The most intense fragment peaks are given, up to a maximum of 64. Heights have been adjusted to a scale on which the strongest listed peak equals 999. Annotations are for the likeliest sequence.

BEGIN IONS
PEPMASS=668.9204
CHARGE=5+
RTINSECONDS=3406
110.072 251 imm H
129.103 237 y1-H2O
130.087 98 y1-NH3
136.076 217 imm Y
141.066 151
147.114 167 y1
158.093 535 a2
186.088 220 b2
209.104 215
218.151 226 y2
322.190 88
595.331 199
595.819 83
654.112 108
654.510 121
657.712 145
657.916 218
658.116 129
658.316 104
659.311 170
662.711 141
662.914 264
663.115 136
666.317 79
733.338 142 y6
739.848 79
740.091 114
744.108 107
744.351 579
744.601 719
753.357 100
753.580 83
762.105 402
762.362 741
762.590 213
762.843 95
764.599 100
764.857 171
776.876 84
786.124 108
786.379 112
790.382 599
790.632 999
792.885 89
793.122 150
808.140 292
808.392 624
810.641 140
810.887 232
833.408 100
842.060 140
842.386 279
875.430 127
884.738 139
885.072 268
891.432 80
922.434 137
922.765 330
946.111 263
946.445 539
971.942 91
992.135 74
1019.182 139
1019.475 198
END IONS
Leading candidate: NALAHALQSSRHDC(+57.02)DLLREQYEEEQEAK, toss-up
Neutral mass: 3339.566 Da

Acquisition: Species listed for the study: Anolis carolinensis and Pogona vitticeps. The study tests whether genes linked to claws (hair keratin homologs and epidermal differentiation complex genes EDYM1 and EDCCs) are expressed as proteins in lizard claws. Claws or claw-bearing toes and skin of the green anole and bearded dragon were compared by shotgun proteomics. Recorded for this sample: material: back skin. Digestion: trypsin. Spectra were recorded on Orbitrap Exploris 480 using HCD fragmentation.